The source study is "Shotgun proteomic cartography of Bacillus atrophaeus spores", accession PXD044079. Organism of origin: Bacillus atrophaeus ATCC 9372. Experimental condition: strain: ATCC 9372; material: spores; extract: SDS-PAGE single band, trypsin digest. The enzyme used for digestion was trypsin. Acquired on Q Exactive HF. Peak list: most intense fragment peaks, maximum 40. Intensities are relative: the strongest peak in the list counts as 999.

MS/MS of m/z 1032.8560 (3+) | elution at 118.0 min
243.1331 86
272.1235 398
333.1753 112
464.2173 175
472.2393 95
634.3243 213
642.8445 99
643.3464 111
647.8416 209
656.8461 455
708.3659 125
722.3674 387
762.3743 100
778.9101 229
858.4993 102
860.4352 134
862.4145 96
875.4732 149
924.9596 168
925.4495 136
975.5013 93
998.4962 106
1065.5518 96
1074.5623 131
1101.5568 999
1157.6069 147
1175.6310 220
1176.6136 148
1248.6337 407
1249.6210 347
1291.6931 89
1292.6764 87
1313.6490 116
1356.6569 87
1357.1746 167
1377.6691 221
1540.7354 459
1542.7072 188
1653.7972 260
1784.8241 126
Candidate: AAEISKFDLVTHMIYEFPELQGIMGEK, 99%
PTMs: none | Precursor mass error: +3.7 ppm | Protein: Glycine--tRNA ligase beta subunit (glyS, A0ABM5LYU8) | Taxon: Bacillus atrophaeus | Precursor neutral mass: 3095.546 Da
Explained peaks:
ion	m/z
y10	1101.5568
y13	1540.7354
b12++	656.8461
y11	1248.6337
b3	272.1235
b13++	722.3674
y14	1653.7972
b14++	778.9101
y12	1377.6691
b11	1175.6310
y6	634.3243
b12-H2O++	647.8416
y4	464.2173
b16++	924.9596
y8	875.4732
b11-H2O	1157.6069
b15++	860.4352
b10	1074.5623
y15	1784.8241
y3	333.1753
b17++	998.4962
y7	762.3743
b8	862.4145
b5	472.2393
b9	975.5013
y23++	1356.6569
int EI	243.1331